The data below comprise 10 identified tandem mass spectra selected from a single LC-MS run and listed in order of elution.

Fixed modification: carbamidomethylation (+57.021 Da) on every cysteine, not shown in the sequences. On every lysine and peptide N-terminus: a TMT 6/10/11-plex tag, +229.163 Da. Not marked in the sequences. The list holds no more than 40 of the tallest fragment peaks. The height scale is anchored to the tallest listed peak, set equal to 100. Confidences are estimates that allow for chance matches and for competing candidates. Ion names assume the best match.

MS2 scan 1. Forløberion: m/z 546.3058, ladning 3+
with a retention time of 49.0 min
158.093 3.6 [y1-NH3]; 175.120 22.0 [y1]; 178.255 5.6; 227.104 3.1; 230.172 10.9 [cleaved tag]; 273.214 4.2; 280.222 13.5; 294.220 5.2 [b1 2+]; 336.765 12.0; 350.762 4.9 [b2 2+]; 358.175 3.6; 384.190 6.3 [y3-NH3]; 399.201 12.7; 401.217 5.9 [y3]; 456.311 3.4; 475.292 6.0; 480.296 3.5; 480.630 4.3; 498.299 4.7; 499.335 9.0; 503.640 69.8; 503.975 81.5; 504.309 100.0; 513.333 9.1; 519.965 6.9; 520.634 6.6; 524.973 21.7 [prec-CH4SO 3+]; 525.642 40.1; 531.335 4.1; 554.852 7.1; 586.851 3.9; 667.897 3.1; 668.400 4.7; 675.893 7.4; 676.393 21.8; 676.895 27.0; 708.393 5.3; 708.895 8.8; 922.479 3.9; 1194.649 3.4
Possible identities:
1) KLM[Oxidation]QNM[Oxidation]PER	90%
Elemental formula: C63[13C]8H123N17[15N]2O20S2
Share of listed intensity explained: 14%
From protein: Large ribosomal subunit protein uL13 (rplM, B8FW04)
Location: 91-99

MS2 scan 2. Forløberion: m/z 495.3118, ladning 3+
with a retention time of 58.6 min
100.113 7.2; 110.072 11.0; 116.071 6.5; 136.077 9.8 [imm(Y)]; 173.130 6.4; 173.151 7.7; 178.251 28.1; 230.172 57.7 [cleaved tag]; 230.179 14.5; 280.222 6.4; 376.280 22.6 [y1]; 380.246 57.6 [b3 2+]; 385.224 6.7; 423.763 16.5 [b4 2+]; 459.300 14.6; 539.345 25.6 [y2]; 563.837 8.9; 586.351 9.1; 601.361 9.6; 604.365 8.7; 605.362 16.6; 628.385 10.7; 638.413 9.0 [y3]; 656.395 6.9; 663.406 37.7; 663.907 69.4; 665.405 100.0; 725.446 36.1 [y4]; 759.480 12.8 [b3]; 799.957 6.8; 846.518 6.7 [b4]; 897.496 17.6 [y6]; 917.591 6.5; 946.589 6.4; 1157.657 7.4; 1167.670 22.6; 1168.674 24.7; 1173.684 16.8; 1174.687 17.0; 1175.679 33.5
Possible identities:
1) KGDSVYK	99%
Elemental formula: C59[13C]12H117N12[15N]3O18
Share of listed intensity explained: 34%
From protein: Peptidoglycan-binding LysM (Dhaf_2827, B8FXD2)
Location: 89-95

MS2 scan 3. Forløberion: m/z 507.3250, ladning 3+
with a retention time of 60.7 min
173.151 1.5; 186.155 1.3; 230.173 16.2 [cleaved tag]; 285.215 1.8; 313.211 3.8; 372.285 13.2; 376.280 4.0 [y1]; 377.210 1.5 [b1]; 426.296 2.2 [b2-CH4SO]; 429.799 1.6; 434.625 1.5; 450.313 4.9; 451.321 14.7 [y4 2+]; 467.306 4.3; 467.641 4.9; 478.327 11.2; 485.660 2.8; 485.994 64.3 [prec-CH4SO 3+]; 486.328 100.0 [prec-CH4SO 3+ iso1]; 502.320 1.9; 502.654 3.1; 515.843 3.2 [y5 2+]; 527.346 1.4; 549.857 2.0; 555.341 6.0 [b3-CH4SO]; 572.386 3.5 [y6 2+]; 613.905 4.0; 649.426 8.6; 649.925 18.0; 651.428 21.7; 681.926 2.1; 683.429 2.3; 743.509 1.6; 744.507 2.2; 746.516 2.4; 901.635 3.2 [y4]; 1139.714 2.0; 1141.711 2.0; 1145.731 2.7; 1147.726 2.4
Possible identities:
1) M[Oxidation]IEPAKK	90%
Elemental formula: C60[13C]12H125N12[15N]3O17S
Share of listed intensity explained: 62%
From protein: Alpha-ribazole transporter (Dhaf_3889, B8FSB7)
Location: 1-7

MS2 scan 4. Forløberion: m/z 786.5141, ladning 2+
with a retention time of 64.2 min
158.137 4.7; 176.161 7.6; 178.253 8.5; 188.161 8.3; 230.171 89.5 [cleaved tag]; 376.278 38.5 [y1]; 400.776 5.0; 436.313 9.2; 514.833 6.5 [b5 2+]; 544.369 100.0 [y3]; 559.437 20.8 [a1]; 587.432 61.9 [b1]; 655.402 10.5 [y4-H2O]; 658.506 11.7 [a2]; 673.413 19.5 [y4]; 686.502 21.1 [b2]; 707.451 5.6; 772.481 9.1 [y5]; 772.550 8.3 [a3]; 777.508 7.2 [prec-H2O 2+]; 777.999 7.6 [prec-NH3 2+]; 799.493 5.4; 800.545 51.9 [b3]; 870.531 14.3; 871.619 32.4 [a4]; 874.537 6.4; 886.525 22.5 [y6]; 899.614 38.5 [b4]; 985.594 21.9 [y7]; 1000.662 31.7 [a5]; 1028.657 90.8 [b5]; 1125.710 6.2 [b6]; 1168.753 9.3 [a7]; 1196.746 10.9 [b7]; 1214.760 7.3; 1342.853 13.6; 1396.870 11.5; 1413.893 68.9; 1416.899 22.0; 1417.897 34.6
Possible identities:
1) KVNVEPAK	99%
Elemental formula: C63[13C]12H129N14[15N]3O18
Share of listed intensity explained: 76%
From protein: ATP-dependent RNA helicase CshA (Dhaf_3118, B8G080)
Location: 521-528

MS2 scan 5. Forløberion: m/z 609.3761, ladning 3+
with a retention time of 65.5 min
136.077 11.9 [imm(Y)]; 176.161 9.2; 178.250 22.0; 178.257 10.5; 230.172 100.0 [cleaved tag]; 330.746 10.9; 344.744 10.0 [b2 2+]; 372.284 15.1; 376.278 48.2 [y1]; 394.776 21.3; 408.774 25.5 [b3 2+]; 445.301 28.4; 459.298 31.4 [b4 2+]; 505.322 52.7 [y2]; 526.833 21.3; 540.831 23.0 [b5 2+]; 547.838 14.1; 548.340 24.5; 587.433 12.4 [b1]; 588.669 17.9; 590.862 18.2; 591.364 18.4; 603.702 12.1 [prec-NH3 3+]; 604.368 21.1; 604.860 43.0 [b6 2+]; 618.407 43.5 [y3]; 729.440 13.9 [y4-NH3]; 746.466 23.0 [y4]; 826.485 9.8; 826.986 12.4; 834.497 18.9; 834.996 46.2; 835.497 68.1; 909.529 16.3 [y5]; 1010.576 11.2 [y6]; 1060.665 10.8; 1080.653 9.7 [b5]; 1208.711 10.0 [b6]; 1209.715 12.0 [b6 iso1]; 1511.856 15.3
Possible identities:
1) KTQTYQIEK	99%
Elemental formula: C74[13C]12H143N16[15N]3O23
Share of listed intensity explained: 54%
From protein: Phosphatidylserine decarboxylase proenzyme (psd, B8FQ96)
Location: 8-16

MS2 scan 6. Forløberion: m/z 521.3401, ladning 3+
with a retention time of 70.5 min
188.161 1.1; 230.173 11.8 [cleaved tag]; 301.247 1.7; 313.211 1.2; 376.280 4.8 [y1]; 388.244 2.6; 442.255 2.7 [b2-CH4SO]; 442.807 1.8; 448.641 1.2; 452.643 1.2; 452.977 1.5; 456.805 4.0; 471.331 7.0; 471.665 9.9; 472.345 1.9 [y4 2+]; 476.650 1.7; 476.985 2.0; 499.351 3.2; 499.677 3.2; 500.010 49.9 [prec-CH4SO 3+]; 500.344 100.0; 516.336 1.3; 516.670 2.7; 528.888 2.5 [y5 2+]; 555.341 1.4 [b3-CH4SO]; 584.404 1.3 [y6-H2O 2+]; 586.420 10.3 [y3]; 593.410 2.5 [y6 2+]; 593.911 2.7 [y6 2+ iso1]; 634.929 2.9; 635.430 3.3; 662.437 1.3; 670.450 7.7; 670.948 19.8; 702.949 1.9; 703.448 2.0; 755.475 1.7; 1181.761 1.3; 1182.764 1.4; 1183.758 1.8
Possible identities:
1) M[Oxidation]ELKPIK	90%
Elemental formula: C63[13C]12H131N12[15N]3O17S
Share of listed intensity explained: 32%
From protein: GntR domain protein (Dhaf_3404, B8FPJ0)
Location: 1-7

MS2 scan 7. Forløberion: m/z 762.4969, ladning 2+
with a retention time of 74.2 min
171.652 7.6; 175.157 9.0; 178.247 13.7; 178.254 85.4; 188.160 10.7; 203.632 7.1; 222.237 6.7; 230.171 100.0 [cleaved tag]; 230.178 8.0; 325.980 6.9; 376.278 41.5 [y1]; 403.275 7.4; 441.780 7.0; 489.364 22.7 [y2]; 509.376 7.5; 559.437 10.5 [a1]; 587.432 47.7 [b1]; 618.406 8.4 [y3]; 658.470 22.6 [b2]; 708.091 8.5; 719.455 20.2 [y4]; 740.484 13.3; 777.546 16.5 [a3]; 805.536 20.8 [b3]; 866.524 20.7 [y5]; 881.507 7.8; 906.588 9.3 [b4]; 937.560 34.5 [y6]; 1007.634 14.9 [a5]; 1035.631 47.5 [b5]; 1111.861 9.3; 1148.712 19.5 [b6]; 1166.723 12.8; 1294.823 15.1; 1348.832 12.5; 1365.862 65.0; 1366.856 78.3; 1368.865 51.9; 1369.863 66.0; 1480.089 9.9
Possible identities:
1) KAFTEIK	99%
Elemental formula: C63[13C]12H125N12[15N]3O17
Share of listed intensity explained: 46%
From protein: GmrSD restriction endonucleases N-terminal domain-containing protein (Dhaf_0643, B8FVS2)
Location: 333-339

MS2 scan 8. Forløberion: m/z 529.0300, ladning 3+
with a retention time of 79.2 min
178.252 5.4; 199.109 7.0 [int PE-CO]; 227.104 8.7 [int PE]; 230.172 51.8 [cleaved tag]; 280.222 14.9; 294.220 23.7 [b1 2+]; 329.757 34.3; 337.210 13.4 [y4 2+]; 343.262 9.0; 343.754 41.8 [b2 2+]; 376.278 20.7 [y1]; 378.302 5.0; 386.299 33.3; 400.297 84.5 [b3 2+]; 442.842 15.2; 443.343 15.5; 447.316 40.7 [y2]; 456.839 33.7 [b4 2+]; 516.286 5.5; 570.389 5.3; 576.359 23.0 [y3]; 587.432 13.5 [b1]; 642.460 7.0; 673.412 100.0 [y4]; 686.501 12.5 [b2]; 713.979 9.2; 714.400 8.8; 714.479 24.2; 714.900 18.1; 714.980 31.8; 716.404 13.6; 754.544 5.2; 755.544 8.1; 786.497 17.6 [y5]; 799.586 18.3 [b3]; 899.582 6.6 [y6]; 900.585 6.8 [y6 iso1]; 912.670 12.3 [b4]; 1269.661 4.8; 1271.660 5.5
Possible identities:
1) KVLLPEAK	99%
Elemental formula: C66[13C]12H136N13[15N]3O17
Share of listed intensity explained: 66%
From protein: Binding-protein-dependent transport systems inner membrane component (Dhaf_1486, B8FP13)
Location: 144-151

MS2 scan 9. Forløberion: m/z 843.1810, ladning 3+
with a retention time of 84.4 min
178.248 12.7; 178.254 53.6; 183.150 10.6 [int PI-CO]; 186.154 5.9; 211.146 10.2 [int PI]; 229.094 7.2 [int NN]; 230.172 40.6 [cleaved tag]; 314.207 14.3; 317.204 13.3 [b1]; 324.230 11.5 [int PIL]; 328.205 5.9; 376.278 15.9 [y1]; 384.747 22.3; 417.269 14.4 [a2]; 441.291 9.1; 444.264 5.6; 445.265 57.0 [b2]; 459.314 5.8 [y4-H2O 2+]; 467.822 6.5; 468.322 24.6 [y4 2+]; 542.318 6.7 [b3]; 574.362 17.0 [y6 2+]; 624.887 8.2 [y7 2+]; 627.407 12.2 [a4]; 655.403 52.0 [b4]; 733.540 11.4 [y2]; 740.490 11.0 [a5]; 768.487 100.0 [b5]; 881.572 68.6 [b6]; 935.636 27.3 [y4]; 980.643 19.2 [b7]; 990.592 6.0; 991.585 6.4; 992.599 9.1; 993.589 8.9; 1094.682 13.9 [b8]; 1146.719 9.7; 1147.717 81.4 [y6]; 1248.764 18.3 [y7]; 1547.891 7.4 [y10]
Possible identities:
1) SQPILLVNNATPDTTKK	99%
Elemental formula: C104[13C]12H198N25[15N]3O33
Share of listed intensity explained: 79%
From protein: Ig domain protein group 2 domain protein (Dhaf_4728, B8FYX1)
Location: 278-294

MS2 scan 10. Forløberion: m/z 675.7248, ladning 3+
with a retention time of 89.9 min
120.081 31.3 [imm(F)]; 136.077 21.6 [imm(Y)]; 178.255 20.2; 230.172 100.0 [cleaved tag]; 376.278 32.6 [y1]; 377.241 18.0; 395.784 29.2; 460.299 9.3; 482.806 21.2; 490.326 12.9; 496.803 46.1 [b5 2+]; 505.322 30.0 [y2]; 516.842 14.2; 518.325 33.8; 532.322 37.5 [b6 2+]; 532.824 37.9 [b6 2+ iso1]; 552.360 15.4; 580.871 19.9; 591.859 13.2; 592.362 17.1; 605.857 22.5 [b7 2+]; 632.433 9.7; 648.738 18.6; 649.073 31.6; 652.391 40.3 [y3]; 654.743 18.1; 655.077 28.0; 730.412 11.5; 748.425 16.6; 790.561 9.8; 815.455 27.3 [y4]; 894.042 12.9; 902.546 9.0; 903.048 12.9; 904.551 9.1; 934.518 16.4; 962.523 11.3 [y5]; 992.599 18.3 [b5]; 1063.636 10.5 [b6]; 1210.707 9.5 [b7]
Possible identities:
1) KFSGNAFYFEK	98%
Elemental formula: C89[13C]12H148N17[15N]3O23
Share of listed intensity explained: 53%
From protein: lipoate--protein ligase (Dhaf_2894, B8FYJ4)
Location: 133-143

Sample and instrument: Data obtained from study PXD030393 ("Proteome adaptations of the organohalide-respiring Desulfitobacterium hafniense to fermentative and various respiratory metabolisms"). Sample species: Desulfitobacterium hafniense DCB-2. Cell pellets sonicated, SDS-solubilised, FASP digestion with Lys-C/trypsin, TMT10plex labelling, pooled, OFF-Gel fractionation into 12 fractions; nano RP C18 LC on Orbitrap Fusion Lumos, top-speed DDA with HCD. Conditions of this sample: strain: DCB-2; material: cells; extract: OFF-Gel peptide fraction; fraction: 11. Proteins were proteolysed with trypsin. These are HCD spectra acquired on Orbitrap Fusion Lumos.